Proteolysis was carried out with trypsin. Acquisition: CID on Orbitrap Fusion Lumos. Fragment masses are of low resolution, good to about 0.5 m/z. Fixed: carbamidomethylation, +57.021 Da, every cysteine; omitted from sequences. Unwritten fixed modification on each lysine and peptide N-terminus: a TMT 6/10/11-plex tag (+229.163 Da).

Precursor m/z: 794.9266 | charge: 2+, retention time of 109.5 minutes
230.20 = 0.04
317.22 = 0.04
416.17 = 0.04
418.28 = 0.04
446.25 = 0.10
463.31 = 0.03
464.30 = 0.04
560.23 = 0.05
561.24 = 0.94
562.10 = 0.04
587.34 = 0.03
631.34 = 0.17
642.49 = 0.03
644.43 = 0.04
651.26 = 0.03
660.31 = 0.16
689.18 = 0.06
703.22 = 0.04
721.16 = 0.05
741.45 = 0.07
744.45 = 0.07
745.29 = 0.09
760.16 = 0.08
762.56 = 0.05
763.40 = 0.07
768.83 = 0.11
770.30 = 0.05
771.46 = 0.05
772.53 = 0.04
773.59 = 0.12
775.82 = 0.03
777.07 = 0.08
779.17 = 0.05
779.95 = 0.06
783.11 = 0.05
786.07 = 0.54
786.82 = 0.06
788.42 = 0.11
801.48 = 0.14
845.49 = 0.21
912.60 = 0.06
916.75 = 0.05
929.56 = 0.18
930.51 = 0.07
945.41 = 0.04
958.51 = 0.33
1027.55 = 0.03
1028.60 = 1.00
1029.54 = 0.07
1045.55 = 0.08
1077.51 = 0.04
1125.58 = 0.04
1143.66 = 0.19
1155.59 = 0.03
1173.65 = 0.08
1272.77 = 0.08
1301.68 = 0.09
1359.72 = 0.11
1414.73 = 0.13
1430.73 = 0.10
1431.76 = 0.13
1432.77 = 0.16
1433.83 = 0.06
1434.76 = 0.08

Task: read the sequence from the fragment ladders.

The 2+ precursor ion, m/z 794.9266, has neutral mass 1587.839 Da.

Stepping through the y ions from the C-terminus, beginning from water plus a proton (19.018):
y ion 416.17: +397.15 = a gap of unknown composition
y ion 631.34: +215.17 = perhaps N + T, or Q + S (order unknown)
y ion 744.45: +113.11 = L/I
y ion 801.48: +57.03 = G
y ion 929.56: +128.08 = Q
y ion 1028.60: +99.04 = V
y ion 1143.66: +115.06 = D
y ion 1272.77: +129.11 = E
Between the last y ion and the whole peptide (MH+): 316.08 = S with the terminal +229.16

The b series is read from the N-terminus and starts from a proton (1.007):
b1 317.22: +316.21 = S with the terminal +229.16
b2 446.25: +129.03 = E
b3 561.24: +114.99 = D
b4 660.31: +99.07 = V
b5 788.42: +128.11 = Q
b6 845.49: +57.07 = G
b7 958.51: +113.02 = L/I
b8 1045.55: +87.04 = S
b9 1173.65: +128.10 = Q
b10 1301.68: +128.03 = Q
b11 1414.73: +113.05 = L/I
Final b -> MH+ less water: 156.11 = R

Match = SEDVQGISQQIR, mass (calc.) = 1587.842 Da. Telling L from I takes more than these masses.

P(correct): 0.99
Assigned peaks: 317.22 is b1 | 416.17 is y3 | 418.28 is a2 | 446.25 is b2 | 561.24 is b3 | 562.10 is b3 iso1 | 631.34 is y5 | 642.49 is b4-H2O | 660.31 is b4 | 744.45 is y6 | 786.07 is precursor-H2O^2 | 788.42 is b5 | 801.48 is y7 | 845.49 is b6 | 929.56 is y8 | 958.51 is b7 | 1027.55 is b8-H2O | 1028.60 is y9 | 1029.54 is y9 iso1 | 1045.55 is b8 | 1125.58 is y10-H2O | 1143.66 is y10 | 1155.59 is b9-H2O | 1173.65 is b9 | 1272.77 is y11 | 1301.68 is b10 | 1414.73 is b11